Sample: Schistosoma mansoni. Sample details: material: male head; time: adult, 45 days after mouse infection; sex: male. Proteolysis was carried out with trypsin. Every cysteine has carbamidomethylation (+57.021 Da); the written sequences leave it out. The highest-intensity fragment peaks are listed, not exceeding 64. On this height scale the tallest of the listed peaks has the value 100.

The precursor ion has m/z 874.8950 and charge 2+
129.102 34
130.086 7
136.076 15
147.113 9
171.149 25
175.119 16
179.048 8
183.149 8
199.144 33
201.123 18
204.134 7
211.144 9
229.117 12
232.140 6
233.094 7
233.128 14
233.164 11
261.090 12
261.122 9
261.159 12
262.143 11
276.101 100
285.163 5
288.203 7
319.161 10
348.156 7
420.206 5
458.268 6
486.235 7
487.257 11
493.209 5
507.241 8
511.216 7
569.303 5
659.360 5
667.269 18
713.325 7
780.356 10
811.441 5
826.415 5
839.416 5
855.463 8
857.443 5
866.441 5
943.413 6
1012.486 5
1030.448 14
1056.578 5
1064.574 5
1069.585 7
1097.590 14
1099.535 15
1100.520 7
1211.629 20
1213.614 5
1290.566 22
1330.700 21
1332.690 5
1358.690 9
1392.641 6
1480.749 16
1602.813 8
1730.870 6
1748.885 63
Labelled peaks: 147.113 y1 | 204.134 y2 | 319.161 y3 | 420.206 y4 | 507.241 y5 | 667.269 y6 | 780.356 y7 | 943.413 y8 | 1030.448 y9 | 1290.566 y11 | 199.144 b2 | 129.102 y1-H2O | 130.086 y1-NH3 | 171.149 a2 | 348.156 PYS internal | 511.216 PYSY internal | 136.076 Imm-Y
Ranking:
  VVMEPYSYICSTN(deam)GK | near certain
PTMs: deamidation on N13
Elemental formula: C76H117N17O26S2
Precursor error: -2.4 ppm
Backbone bonds with an ion: 11 of 14
Source protein: Putative geranylgeranyl pyrophosphate synthase (G4VP93)
Position in protein: 17-31
Residues whose order the peaks leave open: M3-E4, P5-Y6